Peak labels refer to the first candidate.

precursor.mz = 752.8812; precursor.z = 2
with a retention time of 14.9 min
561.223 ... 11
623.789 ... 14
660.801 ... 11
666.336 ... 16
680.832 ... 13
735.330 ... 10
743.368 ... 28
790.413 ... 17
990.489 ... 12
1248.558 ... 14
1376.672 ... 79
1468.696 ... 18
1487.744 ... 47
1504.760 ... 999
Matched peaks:
ion	m/z
y6	790.413
y8 +EA	990.489
y10 +EE	1248.558
y11 +K	1376.672
parent	1504.760
Plausible peptides:
1. KKEEEASEWQLK, 90%
Molecular formula: C66H105N17O23
Calculated monoisotopic mass: 1503.7569 Da
Mass error: -6.0 ppm
Protein: Moesin-like (LOC113048853, A0A6P6K2W9)
Observed mass: 1503.748 Da
Residues whose order the peaks leave open: E5-A6, S7-K12

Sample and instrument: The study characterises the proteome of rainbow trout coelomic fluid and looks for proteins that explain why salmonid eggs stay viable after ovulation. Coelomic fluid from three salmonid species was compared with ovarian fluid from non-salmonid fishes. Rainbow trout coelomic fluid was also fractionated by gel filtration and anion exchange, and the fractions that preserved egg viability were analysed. Protein digestion was performed with trypsin. Measurements were performed with timsTOF Pro as the instrument.